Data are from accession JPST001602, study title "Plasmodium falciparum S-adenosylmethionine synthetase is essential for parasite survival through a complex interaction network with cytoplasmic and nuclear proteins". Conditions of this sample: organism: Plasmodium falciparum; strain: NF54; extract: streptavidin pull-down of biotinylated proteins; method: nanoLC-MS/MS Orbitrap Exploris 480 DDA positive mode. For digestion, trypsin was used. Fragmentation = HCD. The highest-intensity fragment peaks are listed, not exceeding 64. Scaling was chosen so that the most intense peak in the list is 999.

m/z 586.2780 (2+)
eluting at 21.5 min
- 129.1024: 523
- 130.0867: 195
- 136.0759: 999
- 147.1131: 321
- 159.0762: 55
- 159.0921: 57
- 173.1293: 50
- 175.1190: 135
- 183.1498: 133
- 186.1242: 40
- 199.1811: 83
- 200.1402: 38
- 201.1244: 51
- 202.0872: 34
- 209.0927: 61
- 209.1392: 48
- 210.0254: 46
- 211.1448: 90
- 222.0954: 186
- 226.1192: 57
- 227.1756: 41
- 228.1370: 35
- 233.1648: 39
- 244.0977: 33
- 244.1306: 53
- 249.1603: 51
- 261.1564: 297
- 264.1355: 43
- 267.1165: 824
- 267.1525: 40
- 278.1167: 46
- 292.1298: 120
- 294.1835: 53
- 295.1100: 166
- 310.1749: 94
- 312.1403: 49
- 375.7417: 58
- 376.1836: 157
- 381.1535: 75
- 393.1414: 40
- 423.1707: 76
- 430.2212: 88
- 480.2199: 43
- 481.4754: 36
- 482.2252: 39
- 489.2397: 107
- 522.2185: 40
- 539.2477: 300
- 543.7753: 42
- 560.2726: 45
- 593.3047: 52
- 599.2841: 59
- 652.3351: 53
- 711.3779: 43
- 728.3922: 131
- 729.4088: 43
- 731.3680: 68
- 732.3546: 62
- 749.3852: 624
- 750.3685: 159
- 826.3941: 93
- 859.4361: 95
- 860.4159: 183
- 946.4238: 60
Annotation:
m/z 147.1131: y(1) +K
m/z 261.1564: y(2) +N
m/z 376.1836: y(3) +D
m/z 539.2477: y(4) +Y
m/z 652.3351: y(5) +I
m/z 749.3852: y(6) +P
m/z 295.1100: b(2) +MY
m/z 423.1707: b(3) +Q
m/z 129.1024: y(1)-H2O
m/z 130.0867: y(1)-NH3
m/z 244.1306: y(2)-NH3
m/z 522.2185: y(4)-NH3
m/z 731.3680: y(6)-H2O
m/z 732.3546: y(6)-NH3
m/z 859.4361: y(7)-H2O
m/z 860.4159: y(7)-NH3
m/z 430.2212: y(7)-H2O++
m/z 267.1165: a(2)
m/z 183.1498: PI-CO internal
m/z 211.1448: PI internal
m/z 226.1192: QP internal
m/z 264.1355: YQ-CO internal
m/z 292.1298: YQ internal
m/z 393.1414: YDN internal
m/z 136.0759: imm. Y
First choice: MYQPIYDNK, 99%
PTMs: none
Elemental formula: C53H78N12O16S
Explained intensity: 70%
Probable second peptide in the scan: NEHVISLHDTSNVYK/3 at m/z 585.96, with y(2) 310.1749, b(3) 381.1535, b(4) 480.2199, b(5) 593.3047, y(7) 826.3941